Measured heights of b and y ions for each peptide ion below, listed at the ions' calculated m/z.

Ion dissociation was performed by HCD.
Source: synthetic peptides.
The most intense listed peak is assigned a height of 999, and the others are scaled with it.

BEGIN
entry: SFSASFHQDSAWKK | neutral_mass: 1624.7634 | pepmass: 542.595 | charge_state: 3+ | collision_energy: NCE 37
m/z          int          label
--------------------------------------
147.113      934          y1
235.108      999          b2
275.208      719          y2
322.140      70           b3
461.287      306          y3
500.254      804          y8²⁺
532.324      140          y4
573.788      254          y9²⁺
617.304      422          y10²⁺
619.356      383          y5
652.823      193          y11²⁺
696.339      719          y12²⁺
734.383      519          y6
862.442      723          y7
999.501      547          y8
1146.569     171          y9
1233.601     88           y10
END

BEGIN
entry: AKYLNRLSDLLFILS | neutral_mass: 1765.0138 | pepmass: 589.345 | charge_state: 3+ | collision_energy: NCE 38
m/z          int          label
--------------------------------------
106.050      532          y1
200.139      353          b2
219.134      944          y2
363.203      90           b3
373.719      13           b6²⁺
430.261      37           b7²⁺
473.777      35           b8²⁺
476.287      37           b4
531.291      725          b9²⁺
587.833      999          b10²⁺
590.330      11           b5
644.375      485          b11²⁺
717.909      156          b12²⁺
746.431      64           b6
774.451      23           b13²⁺
859.515      50           b7
946.547      26           b8
1061.574     247          b9
1174.658     271          b10
1287.742     301          b11
1434.810     49           b12
END

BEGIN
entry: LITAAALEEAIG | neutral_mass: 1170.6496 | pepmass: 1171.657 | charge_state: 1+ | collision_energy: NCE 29
m/z          int          label
--------------------------------------
227.175      40           b2
260.160      6            y3
328.223      47           b3
389.203      8            y4
399.260      86           b4
470.297      291          b5
541.334      999          b6
631.330      9            y6
654.419      436          b7
783.461      351          b8
912.504      474          b9
983.541      429          b10
1096.625     39           b11
END

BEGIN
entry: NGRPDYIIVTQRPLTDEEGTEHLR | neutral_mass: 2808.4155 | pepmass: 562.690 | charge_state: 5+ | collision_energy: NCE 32
m/z          int          label
--------------------------------------
175.119      252          y1
213.135      41           y3²⁺
277.656      38           y4²⁺
288.203      94           y2
328.173      93           b3
328.180      93           y5²⁺
356.690      102          y6²⁺
421.212      49           y7²⁺
425.262      166          y3
540.253      610          b5
543.247      54           y9²⁺
554.305      152          y4
560.948      58           y14³⁺
594.631      278          y15³⁺
627.654      370          y16³⁺
655.352      123          y5
665.348      61           y17³⁺
703.316      999          b6
712.374      544          y6
776.889      76           y13²⁺
816.400      670          b7
840.919      181          y14²⁺
841.414      446          b22³⁺
841.416      446          y7
891.442      871          y15²⁺
929.484      113          b8
940.977      165          y16²⁺
970.459      96           y8
1085.486     61           y9
END

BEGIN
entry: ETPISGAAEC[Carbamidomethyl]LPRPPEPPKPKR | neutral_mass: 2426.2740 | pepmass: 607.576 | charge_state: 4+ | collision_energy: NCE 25
m/z          int          label
--------------------------------------
175.119      46           y1
231.098      104          b2
361.737      196          y6²⁺
441.234      28           b4
567.647      59           y14³⁺
591.326      190          y15³⁺
615.005      139          y16³⁺
634.012      524          y17³⁺
649.888      254          y11²⁺
663.023      999          y18³⁺
700.718      116          y19³⁺
706.430      60           y12²⁺
727.362      33           b8
733.069      570          y20³⁺
740.367      36           b14²⁺
786.446      152          y13²⁺
850.967      113          y14²⁺
886.485      67           y15²⁺
994.031      64           y18²⁺
END

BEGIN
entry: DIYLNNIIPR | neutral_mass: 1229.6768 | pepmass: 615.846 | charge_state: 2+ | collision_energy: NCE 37
m/z          int          label
--------------------------------------
175.119      286          y1
229.118      447          b2
272.172      928          y2
385.256      307          y3
392.182      191          b3
498.340      200          y4
612.383      324          y5
619.309      22           b5
726.426      999          y6
733.352      30           b6
839.510      643          y7
846.436      15           b7
1002.573     584          y8
END

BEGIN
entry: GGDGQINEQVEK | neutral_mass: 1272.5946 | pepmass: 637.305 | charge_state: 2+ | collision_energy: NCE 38
m/z          int          label
--------------------------------------
115.050      372          b2
147.113      460          y1
230.077      691          b3
276.155      459          y2
287.099      288          b4
375.224      534          y3
415.157      177          b5
503.282      365          y4
528.241      92           b6
632.325      401          y5
746.368      999          y6
859.452      758          y7
987.511      57           y8
1044.532     78           y9
END

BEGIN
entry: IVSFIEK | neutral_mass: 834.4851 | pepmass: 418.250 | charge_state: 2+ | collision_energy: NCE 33
m/z          int          label
--------------------------------------
147.113      215          y1
213.160      224          b2
276.155      309          y2
300.192      12           b3
389.239      223          y3
447.260      38           b4
623.340      999          y5
722.408      431          y6
END